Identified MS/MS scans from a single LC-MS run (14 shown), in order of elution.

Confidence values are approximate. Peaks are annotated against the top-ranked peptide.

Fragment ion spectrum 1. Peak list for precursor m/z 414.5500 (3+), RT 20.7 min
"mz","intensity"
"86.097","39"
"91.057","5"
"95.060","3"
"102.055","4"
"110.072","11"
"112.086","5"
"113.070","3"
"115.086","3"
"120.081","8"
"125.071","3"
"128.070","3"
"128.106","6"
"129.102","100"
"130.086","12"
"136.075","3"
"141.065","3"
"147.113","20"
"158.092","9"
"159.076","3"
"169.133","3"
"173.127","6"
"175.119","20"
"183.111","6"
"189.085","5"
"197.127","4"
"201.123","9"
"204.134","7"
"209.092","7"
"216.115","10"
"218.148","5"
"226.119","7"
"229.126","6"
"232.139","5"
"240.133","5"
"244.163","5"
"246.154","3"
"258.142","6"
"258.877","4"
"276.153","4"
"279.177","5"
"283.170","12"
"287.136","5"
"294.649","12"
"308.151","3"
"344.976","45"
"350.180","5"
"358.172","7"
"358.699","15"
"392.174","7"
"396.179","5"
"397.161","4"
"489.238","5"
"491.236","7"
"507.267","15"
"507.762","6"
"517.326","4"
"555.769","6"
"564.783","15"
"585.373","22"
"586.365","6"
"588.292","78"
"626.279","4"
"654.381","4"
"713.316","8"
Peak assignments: imm. L/I = 86.097, imm. E = 102.055, imm. H = 110.072, y1-H2O = 129.102, y1-NH3 = 130.086, y1 = 147.113, a2 = 201.123, y2-H2O = 258.142, y2 = 276.153, y8(2+) = 507.267, y4 = 517.326, y9-H2O(2+) = 555.769, y9(2+) = 564.783, y5 = 654.381
What it could be:
  LDTEEHLKEK | confident

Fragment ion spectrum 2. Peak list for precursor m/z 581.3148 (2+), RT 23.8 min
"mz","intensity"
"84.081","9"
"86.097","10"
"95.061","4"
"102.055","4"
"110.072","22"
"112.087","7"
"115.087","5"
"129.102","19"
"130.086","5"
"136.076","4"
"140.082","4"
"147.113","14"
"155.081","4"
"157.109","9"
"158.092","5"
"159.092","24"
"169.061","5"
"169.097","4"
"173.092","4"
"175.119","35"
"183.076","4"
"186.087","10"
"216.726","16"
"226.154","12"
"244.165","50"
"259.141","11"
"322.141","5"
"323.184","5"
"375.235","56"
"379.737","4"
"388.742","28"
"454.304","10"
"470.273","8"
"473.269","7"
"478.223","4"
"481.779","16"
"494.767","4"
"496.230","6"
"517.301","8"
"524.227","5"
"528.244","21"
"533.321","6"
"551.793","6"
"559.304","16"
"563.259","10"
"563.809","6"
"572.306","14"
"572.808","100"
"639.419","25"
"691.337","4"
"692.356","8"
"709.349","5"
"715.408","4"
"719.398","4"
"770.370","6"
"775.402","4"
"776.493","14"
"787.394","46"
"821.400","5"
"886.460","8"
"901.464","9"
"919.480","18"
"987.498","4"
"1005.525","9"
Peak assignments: imm. L/I = 86.097, imm. E = 102.055, imm. R-NH3 = 112.087, y1-H2O = 157.109, y1-NH3 = 158.092, y1 = 175.119, y2-NH3 = 259.141, y3 = 375.235, b4 = 470.273, p-H2O(2+) = 572.306, p-NH3(2+) = 572.808, y6 = 692.356, b7-NH3 = 770.370, b7 = 787.394, y7 = 821.400, b8 = 886.460, y9 = 1005.525
What it could be:
  RAIETTDVTR | confident
Probable second peptide in the scan: EAWHGKPLPK (2+), giving y1 = 147.113, y2 = 244.165, y4 = 454.304, b4 = 524.227, y6 = 639.419, b8 = 919.480

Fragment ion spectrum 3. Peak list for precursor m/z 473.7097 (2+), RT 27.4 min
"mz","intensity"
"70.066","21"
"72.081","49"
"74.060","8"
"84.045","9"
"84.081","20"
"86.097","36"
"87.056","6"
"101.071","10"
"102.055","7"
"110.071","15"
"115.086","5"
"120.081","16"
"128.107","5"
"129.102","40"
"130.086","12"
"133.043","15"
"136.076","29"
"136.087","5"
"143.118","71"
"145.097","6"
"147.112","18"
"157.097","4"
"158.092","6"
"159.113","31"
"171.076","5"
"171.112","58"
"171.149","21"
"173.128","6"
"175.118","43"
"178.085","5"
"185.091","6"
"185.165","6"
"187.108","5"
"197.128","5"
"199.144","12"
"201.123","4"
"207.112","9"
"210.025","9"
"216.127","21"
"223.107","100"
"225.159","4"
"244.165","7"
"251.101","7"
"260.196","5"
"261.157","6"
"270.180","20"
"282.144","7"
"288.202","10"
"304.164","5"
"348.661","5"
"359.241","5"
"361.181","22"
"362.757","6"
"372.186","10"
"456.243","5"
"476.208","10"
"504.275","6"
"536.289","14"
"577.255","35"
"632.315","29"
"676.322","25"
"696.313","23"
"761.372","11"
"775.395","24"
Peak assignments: imm. T = 74.060, imm. L/I = 86.097, imm. C(cam) = 133.043, imm. Y = 136.076, y1-NH3 = 158.092, y1 = 175.118, a2 = 223.107, b2 = 251.101, y2 = 288.202, y5(2+) = 348.661, y4 = 536.289, y5-CH4SO = 632.315, y5 = 696.313
What it could be:
  SYC[+57.0215]TM[+15.9949]IR | fairly confident

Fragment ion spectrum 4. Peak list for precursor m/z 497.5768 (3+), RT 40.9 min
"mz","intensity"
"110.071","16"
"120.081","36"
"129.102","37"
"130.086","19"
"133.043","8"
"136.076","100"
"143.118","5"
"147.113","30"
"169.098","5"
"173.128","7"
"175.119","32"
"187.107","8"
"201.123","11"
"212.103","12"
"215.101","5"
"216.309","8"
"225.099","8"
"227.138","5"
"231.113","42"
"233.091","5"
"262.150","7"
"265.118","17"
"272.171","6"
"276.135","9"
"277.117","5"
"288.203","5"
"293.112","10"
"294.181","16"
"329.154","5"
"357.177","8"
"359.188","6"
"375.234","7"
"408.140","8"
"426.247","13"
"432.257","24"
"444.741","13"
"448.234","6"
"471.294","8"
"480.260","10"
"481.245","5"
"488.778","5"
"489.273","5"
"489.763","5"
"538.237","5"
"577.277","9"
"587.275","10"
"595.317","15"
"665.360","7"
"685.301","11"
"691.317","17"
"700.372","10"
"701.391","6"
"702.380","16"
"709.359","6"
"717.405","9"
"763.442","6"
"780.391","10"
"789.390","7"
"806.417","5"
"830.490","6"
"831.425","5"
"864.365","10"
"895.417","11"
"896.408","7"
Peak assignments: imm. H = 110.071, imm. F = 120.081, imm. Y = 136.076, y1 = 175.119, y2 = 262.150, y3 = 375.234, y4 = 432.257, b5 = 538.237, y5 = 595.317, b6 = 685.301, y6 = 709.359, y7-NH3 = 789.390, y7 = 806.417, b8 = 896.408
What it could be:
  AQSHNFPNYGLSR | confident

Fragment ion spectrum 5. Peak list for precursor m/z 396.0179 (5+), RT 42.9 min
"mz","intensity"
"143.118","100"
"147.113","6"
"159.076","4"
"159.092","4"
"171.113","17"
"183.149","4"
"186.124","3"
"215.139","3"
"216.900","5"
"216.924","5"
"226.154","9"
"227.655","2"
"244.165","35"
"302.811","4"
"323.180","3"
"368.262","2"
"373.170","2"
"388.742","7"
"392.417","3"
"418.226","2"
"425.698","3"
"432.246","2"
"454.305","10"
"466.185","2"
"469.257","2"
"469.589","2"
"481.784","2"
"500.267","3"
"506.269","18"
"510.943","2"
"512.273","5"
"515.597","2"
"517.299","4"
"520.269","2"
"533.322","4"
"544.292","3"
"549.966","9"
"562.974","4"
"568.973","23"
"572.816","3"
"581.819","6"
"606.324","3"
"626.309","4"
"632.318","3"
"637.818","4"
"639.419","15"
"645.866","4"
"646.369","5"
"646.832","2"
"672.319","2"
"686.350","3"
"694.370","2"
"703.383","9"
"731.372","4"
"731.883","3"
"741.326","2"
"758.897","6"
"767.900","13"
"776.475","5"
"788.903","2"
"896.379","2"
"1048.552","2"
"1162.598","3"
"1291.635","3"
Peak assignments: a2 = 143.118, y1 = 147.113, TG internal = 159.076, imm. W = 159.092, b2 = 171.113, GK internal = 186.124, IT internal = 215.139, y2-H2O = 226.154, y4(2+) = 227.655, y2 = 244.165, HGK internal = 323.180, EDK internal = 373.170, y7(2+) = 388.742, p-H2O(5+) = 392.417, y4 = 454.305, y12(3+) = 469.257, y12(3+)+i = 469.589, y8(2+) = 481.784, y13(3+) = 512.273, y9(2+) = 517.299, y14(3+) = 549.966, y15(3+) = 568.973, y10-H2O(2+) = 572.816, y10(2+) = 581.819, y6 = 639.419, y11(2+) = 645.866, y11(2+)+i = 646.369, y12-H2O(2+) = 694.370, y12(2+) = 703.383, y13-H2O(2+) = 758.897, y13(2+) = 767.900, y7 = 776.475
What it could be:
  GITGIEDKEAWHGKPLPK | confident

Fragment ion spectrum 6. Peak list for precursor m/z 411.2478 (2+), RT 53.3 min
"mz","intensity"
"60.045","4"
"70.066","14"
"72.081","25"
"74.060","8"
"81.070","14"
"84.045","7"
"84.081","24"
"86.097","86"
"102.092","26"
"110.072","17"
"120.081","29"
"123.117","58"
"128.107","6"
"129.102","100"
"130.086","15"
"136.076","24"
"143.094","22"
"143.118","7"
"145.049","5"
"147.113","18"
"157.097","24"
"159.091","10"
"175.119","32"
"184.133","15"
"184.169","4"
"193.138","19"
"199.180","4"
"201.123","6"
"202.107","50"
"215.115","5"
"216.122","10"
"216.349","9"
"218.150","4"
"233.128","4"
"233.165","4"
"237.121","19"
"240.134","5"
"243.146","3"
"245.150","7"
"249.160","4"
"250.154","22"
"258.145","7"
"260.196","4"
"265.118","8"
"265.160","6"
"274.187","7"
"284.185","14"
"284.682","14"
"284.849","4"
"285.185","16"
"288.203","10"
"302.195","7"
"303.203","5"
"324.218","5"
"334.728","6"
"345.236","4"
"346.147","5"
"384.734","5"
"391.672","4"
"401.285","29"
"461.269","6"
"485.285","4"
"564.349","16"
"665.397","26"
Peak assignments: imm. V = 72.081, imm. T = 74.060, imm. L/I = 86.097, a2 = 129.102, imm. Y = 136.076, b2 = 157.097, y1 = 175.119, b3-H2O = 240.134, b3 = 258.145, y2 = 288.203, y3 = 401.285, y4 = 564.349, y5 = 665.397
What it could be:
  GVTYLLR | fairly confident

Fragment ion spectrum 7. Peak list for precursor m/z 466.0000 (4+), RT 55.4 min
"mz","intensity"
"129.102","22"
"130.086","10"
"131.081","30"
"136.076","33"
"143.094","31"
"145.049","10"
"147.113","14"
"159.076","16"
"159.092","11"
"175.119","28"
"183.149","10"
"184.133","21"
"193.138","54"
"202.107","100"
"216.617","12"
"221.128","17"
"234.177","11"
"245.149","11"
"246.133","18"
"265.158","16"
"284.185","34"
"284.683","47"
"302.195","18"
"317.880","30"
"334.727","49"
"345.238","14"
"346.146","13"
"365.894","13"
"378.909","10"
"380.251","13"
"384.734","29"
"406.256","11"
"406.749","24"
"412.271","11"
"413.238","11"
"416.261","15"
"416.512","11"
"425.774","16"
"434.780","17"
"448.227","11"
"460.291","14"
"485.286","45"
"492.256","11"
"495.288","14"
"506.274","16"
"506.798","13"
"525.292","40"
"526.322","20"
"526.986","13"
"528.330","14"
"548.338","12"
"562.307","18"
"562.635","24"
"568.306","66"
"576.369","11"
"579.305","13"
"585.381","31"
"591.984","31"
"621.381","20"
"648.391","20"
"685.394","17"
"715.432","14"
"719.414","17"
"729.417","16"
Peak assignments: a2 = 131.081, b2 = 159.076, y1 = 175.119, y8(2+) = 495.288, y13(3+) = 525.292, y14(3+) = 568.306, y15(3+) = 591.984
What it could be:
  SAEIRDAETTLTELRR | fairly confident

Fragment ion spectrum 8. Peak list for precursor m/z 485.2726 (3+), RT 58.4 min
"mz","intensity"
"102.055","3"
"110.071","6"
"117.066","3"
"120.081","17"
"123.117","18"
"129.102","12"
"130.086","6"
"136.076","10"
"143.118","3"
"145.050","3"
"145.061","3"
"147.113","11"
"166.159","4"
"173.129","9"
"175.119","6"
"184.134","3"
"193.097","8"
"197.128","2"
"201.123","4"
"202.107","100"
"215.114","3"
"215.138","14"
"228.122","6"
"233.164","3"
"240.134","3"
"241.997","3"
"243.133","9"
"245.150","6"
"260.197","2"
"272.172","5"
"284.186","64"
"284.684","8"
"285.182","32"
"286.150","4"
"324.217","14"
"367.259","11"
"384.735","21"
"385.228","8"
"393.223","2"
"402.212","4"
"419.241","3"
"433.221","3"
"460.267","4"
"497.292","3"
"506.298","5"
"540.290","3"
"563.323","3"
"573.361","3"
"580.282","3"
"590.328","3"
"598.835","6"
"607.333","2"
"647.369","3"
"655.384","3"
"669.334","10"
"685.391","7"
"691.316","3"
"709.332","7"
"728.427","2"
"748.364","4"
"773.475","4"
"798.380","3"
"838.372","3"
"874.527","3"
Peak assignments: imm. E = 102.055, imm. H = 110.071, a2 = 117.066, y1-H2O = 129.102, y1-NH3 = 130.086, b2 = 145.061, y1 = 147.113, b3-H2O = 240.134, y2 = 260.197, y9-H2O(2+) = 497.292, y9(2+) = 506.298, y10(2+) = 563.323, y5 = 573.361, b6 = 580.282, y11-NH3(2+) = 590.328, y11(2+) = 598.835, y12(2+) = 655.384, y7 = 773.475, y8 = 874.527
What it could be:
  GSLANHTSIAELIK | fairly confident

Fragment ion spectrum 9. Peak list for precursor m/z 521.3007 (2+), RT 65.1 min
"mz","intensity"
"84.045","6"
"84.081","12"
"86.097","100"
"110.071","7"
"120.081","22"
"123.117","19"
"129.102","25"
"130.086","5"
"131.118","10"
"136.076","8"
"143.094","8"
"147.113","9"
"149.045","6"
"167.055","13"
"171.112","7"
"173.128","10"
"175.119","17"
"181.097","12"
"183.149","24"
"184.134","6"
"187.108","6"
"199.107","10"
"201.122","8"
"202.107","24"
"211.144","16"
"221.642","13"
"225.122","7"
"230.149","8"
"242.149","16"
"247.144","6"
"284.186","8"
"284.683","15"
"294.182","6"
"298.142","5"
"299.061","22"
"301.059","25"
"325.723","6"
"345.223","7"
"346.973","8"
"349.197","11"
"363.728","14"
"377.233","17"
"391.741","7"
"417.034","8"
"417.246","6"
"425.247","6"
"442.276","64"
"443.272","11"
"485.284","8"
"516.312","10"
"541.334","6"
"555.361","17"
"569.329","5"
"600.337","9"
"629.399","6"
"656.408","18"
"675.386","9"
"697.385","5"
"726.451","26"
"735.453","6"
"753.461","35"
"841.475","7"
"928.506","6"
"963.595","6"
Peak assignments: imm. E-H2O = 84.045, imm. L/I = 86.097, a2 = 173.128, y1 = 175.119, b2 = 201.122, b3-H2O = 298.142, y6(2+) = 363.728, y3 = 417.246, y4 = 516.312, y5 = 629.399, y6 = 726.451, y7 = 841.475, y8 = 928.506
What it could be:
  LSDPLVLER | confident

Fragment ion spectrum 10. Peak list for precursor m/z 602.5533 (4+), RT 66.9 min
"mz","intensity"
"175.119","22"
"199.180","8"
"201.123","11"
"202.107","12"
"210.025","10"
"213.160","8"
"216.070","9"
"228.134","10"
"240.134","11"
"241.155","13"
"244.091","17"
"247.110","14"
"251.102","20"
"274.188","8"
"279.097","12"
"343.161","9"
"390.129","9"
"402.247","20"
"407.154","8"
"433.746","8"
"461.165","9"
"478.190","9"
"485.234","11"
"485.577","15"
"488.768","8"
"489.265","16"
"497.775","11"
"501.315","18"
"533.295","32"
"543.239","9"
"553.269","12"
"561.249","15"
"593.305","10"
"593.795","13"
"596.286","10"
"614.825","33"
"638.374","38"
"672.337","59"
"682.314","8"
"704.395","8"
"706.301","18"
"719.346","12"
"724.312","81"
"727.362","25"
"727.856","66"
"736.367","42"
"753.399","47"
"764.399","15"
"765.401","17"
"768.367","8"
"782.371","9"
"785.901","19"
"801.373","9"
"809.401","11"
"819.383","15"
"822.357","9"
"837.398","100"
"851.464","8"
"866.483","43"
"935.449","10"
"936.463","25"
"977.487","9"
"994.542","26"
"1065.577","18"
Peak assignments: y1 = 175.119, LV internal = 213.160, VQ internal = 228.134, QD internal = 244.091, SY internal = 251.102, y2 = 274.188, DY internal = 279.097, VQD internal = 343.161, y3 = 402.247, QDY internal = 407.154, y7(2+) = 433.746, QDYA internal = 478.190, y8-H2O(2+) = 488.768, y8-NH3(2+) = 489.265, y8(2+) = 497.775, y4 = 501.315, y9(2+) = 533.295, b5-H2O = 543.239, b5 = 561.249, y10(2+) = 614.825, y5 = 638.374, y11(2+) = 672.337, b6-H2O = 706.301, b6 = 724.312, y12-H2O(2+) = 727.362, y12-NH3(2+) = 727.856, y12(2+) = 736.367, y6 = 753.399, y13(2+) = 785.901, a7 = 809.401, b7-H2O = 819.383, b7 = 837.398, y7 = 866.483, b8 = 936.463, y8 = 994.542, y9 = 1065.577
What it could be:
  KSEESYLVQDYAQLDHVQVR | confident

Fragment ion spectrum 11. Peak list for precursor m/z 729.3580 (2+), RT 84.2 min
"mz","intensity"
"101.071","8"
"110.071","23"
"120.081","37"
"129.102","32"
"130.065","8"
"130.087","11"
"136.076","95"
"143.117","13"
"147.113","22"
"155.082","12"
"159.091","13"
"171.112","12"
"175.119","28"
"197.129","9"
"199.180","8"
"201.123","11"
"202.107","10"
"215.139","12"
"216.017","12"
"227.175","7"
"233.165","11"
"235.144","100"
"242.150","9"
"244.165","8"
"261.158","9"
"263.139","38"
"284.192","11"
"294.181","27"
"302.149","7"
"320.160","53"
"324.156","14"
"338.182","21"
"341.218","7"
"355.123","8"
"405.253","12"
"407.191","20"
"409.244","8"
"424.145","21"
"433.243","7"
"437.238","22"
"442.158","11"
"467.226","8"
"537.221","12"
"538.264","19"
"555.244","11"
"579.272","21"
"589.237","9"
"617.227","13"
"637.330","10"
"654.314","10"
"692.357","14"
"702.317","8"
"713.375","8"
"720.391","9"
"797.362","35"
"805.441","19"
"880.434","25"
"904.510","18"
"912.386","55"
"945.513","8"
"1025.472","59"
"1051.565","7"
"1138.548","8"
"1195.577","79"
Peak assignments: imm. Y = 136.076, GL-CO internal = 143.117, GL internal = 171.112, y1 = 175.119, LL-CO internal = 199.180, LL internal = 227.175, a2 = 235.144, b2 = 263.139, b3-H2O = 302.149, b3 = 320.160, y2 = 338.182, a4 = 405.253, b4 = 433.243, y3 = 467.226, y4 = 538.264, y5 = 637.330, y6 = 797.362, y7 = 912.386, y8 = 1025.472, y9 = 1138.548, y10 = 1195.577
What it could be:
  YVGLLDC[+57.0215]VAEYR | confident

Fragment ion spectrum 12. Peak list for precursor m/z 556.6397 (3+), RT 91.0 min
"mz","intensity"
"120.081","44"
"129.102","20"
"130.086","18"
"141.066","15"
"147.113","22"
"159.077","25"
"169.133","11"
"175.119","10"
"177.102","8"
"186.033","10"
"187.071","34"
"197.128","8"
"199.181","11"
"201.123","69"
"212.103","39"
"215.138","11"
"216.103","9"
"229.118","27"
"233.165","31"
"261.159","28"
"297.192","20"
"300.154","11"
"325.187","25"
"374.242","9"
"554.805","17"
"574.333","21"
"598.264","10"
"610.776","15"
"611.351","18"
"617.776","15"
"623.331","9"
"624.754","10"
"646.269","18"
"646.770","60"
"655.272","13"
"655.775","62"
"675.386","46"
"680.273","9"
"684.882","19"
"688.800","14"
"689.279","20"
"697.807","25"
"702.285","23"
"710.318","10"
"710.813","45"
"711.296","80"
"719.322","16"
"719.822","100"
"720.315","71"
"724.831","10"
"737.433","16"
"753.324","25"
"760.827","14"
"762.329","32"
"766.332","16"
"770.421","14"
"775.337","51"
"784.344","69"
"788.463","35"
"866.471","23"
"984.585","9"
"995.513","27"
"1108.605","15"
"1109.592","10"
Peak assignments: imm. F = 120.081, y1-H2O = 129.102, y1-NH3 = 130.086, y1 = 147.113, a2 = 159.077, b2 = 187.071, b3 = 300.154, y9(2+) = 554.805, y10(2+) = 611.351, y11(2+) = 684.882, y6 = 737.433, y7 = 866.471, y8 = 995.513, y9 = 1108.605
What it could be:
  GELFLLEESSIFRK | confident

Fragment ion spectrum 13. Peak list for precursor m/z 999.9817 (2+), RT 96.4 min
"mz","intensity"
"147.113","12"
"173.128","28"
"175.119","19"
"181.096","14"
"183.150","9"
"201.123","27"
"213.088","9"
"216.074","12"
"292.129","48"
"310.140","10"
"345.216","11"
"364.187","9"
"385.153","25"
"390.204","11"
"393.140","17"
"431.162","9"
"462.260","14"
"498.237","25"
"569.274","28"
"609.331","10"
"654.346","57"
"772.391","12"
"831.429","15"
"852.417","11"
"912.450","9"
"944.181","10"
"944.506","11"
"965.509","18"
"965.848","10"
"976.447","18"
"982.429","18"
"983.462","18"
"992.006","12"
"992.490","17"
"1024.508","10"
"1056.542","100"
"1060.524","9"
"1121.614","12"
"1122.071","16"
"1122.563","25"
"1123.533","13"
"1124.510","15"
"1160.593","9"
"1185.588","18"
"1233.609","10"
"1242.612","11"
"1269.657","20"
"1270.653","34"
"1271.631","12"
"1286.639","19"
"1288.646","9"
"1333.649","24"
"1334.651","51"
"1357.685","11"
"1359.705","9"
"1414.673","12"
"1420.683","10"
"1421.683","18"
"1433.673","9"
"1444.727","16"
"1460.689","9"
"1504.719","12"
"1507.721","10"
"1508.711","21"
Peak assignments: y1 = 147.113, a2 = 173.128, b2 = 201.123, b3 = 364.187, y4 = 462.260, y5 = 609.331, y6 = 772.391, y8-CH4SO = 912.450, y8 = 976.447, y9 = 1123.533, y11-CH4SO = 1269.657, y11 = 1333.649, y12 = 1420.683, y13 = 1507.721
What it could be:
  SIYQSSPLFGM[+15.9949]YFSVEK | confident

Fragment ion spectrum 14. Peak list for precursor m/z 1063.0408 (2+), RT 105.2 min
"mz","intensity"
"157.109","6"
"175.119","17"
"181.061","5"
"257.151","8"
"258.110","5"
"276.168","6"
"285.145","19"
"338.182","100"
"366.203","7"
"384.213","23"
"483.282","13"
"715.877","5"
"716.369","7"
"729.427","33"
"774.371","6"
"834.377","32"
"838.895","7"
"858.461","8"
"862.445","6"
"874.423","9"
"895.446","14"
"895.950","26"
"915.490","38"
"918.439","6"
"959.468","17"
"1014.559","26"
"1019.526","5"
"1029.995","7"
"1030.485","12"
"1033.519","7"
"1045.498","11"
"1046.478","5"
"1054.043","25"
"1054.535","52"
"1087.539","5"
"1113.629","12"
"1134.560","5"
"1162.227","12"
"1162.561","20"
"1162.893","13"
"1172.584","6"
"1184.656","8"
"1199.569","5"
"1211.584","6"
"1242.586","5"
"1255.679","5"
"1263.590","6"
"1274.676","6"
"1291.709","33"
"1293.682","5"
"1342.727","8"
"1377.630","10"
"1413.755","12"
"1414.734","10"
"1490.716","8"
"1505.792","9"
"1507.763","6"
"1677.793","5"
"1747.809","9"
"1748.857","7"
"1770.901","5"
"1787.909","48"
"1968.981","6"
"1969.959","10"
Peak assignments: y1-H2O = 157.109, y1 = 175.119, y2 = 338.182, y6 = 834.377, p-H2O(2+) = 1054.043, p-NH3(2+) = 1054.535, b11-NH3 = 1274.676, b11 = 1291.709, b15-NH3 = 1770.901, b15 = 1787.909, y16 = 1968.981
What it could be:
  RPLVVVYYSVDFSFDYR | fairly confident
Probable second peptide in the scan: ILTVEDHYYEGGIGEAVSAAVVGEPGVTVTR (3+), giving y2 = 276.168, y7 = 729.427, y9 = 915.490, y10 = 1014.559, y11 = 1113.629, b10 = 1263.590, y14 = 1342.727, b12 = 1377.630, b13 = 1490.716

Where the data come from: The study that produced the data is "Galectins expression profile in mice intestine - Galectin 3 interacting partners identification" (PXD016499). Sample source (organism): Mus musculus. Sample details: strain: C57BL/6; material: jejunum enterocytes. Digestion protease: trypsin. Precursors were fragmented using HCD.